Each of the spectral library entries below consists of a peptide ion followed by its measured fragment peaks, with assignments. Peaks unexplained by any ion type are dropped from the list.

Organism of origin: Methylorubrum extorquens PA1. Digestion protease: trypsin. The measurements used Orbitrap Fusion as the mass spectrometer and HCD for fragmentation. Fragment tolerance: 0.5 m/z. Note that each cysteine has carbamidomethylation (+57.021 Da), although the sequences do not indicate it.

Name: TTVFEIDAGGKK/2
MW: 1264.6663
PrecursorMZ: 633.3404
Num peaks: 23
120.2 70 F immonium
130.2 219 y1-NH3
175.2 306 a2
185.1 408 b2-H2O
203.1 407 b2
284.1 554 b3-H2O
302.1 93 b3
332.2 82 y3
371.2 98 y4-H2O
460.3 292 y5
461.1 95 y5 isotope
482.9 200 y9++
532.3 160 y10++
575.4 340 y6
582.9 77 y11++
688.4 423 y7
689.3 81 y7 isotope
817.5 350 y8
818.4 142 y8 isotope
964.6 999 y9
965.5 285 y9 isotope
1063.6 261 y10
1064.6 106 y10 isotope
Estimated probability: 0.99